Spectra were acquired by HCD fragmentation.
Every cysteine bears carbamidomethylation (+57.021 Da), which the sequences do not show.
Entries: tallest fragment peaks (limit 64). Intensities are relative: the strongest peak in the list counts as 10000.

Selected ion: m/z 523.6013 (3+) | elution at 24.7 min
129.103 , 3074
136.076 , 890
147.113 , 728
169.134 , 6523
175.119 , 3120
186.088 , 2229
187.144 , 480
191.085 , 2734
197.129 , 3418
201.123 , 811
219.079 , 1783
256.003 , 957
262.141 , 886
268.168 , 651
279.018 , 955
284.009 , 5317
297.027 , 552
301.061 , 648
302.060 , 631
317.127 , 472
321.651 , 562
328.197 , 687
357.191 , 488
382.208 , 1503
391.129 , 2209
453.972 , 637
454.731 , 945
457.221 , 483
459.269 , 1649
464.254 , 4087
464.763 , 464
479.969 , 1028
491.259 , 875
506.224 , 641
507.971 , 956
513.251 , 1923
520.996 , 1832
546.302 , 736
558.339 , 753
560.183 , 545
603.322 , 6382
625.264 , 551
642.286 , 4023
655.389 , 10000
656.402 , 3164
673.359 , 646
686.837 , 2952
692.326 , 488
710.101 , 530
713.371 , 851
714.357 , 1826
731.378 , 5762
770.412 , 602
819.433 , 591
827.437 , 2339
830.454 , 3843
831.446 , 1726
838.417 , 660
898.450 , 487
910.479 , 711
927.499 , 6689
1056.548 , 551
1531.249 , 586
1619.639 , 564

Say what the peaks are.
y(1) 175.119, y(4) 546.302, y(5) 603.322, y(6) 731.378, y(7) 830.454, y(8) 927.499, y(8) 2+ 464.254, y(9) 1056.548, y(12) 2+ 686.837, b(2) 197.129, b(3) 268.168, b(4) 382.208, b(5) 513.251, b(6) 642.286, b(8) 838.417, y(6)-H2O 713.371, y(6)-NH3 714.357, y(6)-H2O 2+ 357.191, y(8)-NH3 910.479, b(6)-NH3 625.264, a(2) 169.134, internal AN 186.088, internal ANM 317.127

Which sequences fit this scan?
PVANMEPVQGENKR
Reliability: firm, 99%

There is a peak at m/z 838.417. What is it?
The ion at m/z 838.417 is b(8), corresponding to the first 8 residues (PVANMEPV), charge 1+.